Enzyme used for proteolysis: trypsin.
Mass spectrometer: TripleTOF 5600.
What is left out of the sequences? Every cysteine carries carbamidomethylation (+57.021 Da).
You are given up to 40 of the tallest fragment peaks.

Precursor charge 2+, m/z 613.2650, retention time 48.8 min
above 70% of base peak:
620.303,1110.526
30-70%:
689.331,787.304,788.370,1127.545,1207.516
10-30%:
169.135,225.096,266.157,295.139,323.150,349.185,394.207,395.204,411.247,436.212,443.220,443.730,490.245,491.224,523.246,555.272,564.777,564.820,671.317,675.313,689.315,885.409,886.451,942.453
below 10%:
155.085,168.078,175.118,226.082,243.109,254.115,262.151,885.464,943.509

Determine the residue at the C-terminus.
It is arginine (R).

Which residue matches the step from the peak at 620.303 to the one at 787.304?
It works out to 167.001, which fits serine (S) with phosphorylation (residue mass 166.998).

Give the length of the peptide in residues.
A total of 12 residues.

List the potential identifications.
1. QGGPVS[+79.9663]PSSSSR, secure, 99%

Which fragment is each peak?
b2-H2O 168.078
y1 175.118
b3-H2O 225.096
b3-NH3 226.082
b3 243.109
y2 262.151
y3 349.185
y4 436.212
y9-H3PO4++ 443.220
y5 523.246
y6 620.303
y7-H3PO4 689.315
y7 787.304
y10-H3PO4 942.453

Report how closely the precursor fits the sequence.
Theoretical m/z 613.2641; mass error +1.5 ppm.

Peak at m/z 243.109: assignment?
Ion: b3. m/z: 243.109. Corresponds to the first 3 residues (QGG), charge 1+.